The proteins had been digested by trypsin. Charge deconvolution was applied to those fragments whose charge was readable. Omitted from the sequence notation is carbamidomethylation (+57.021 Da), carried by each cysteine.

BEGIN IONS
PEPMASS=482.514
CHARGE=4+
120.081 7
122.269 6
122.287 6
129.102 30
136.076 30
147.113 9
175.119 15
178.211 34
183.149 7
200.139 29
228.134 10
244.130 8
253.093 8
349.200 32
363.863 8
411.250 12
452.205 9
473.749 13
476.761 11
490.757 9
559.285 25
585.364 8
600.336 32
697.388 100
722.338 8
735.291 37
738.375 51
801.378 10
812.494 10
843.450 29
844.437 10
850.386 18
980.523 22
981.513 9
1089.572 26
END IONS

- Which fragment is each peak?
  m/z 129.102: y1-H2O
m/z 147.113: y1
m/z 244.130: b6+++
m/z 253.093: b2
m/z 349.200: y6++
m/z 490.757: b8++
m/z 559.285: b9++
m/z 600.336: y5
m/z 697.388: y6
m/z 843.450: b7

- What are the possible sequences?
  DHVHLQLHHLPPDQLK, secure

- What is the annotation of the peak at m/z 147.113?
  The peak at m/z 147.113 is y1: the last residue (K), charge 1+.